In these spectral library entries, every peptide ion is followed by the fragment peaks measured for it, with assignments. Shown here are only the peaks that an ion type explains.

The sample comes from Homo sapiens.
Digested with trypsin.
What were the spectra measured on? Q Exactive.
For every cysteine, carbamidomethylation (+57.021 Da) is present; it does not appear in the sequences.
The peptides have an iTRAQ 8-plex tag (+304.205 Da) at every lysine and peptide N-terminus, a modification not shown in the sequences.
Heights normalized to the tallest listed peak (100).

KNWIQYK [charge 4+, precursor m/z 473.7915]
426.277   100 "b2++"
451.315   67 "y1"
159.092   63 "immonium W"
136.076   53 "immonium Y"
369.256   41 "b1++"
519.316   39 "b3++"
614.377   26 "y2"
305.209   25 "cleaved tag"
725.413   13 "y3-NH3"
101.071   10 "immonium Q"
742.440   7 "y3"
575.860   7 "b4++"
Estimated confidence: 99%

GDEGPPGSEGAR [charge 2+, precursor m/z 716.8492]
477.258   100 "b2"
827.400   66 "y9"
956.445   62 "y10"
175.119   49 "y1"
303.177   47 "y3"
362.231   37 "b1"
663.322   33 "b4"
770.379   25 "y8"
606.301   23 "b3"
158.092   20 "y1-NH3"
673.328   17 "y7"
1130.513   17 "b9"
938.429   17 "y10-H2O"
753.355   14 "y8-NH3"
578.306   11 "a3"
1071.471   10 "y11"
286.151   10 "y3-NH3"
112.087   9 "immonium R-NH3"
707.848   8 "parent-H2O++"
576.274   8 "y6"
760.373   7 "b5"
810.372   7 "y9-NH3"
Estimated confidence: 99%

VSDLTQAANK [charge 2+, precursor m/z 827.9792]
606.337   100 "b3"
404.278   95 "b1"
305.208   39 "cleaved tag"
451.315   39 "y1"
719.420   33 "b4"
565.357   27 "y2"
376.283   25 "a1"
636.396   23 "y3"
707.430   21 "y4"
802.459   19 "b5-H2O"
1251.673   19 "y9"
948.524   19 "b6"
1019.567   19 "b7"
820.466   14 "b5"
1090.593   13 "b8"
491.309   13 "b2"
1049.630   13 "y7"
1204.649   12 "b9"
473.297   11 "b2-H2O"
588.330   10 "b3-H2O"
930.519   10 "b6-H2O"
835.493   9 "y5"
819.470   8 "parent-NH3++"
691.425   6 "a4"
230.113   6 "internal TQ"
548.333   4 "y2-NH3"
818.463   3 "y5-NH3"
Estimated confidence: 99%

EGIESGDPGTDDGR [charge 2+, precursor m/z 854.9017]
717.317   100 "y7"
232.141   51 "y2"
992.481   29 "b7"
434.253   25 "b1"
347.168   20 "y3"
491.274   16 "b2"
175.119   13 "y1"
604.358   8 "b3"
733.397   8 "b4"
576.366   7 "a3"
699.305   7 "y7-H2O"
155.082   6 "internal PG"
158.092   6 "y1-NH3"
700.294   5 "y7-NH3"
357.140   4 "internal SGDP"
486.181   4 "internal PGTDD"
1275.551   4 "y13"
974.467   4 "b7-H2O"
215.114   4 "y2-NH3"
371.157   4 "internal DPGT"
127.087   3 "internal PG-CO"
406.258   3 "a1"
Estimated confidence: 99%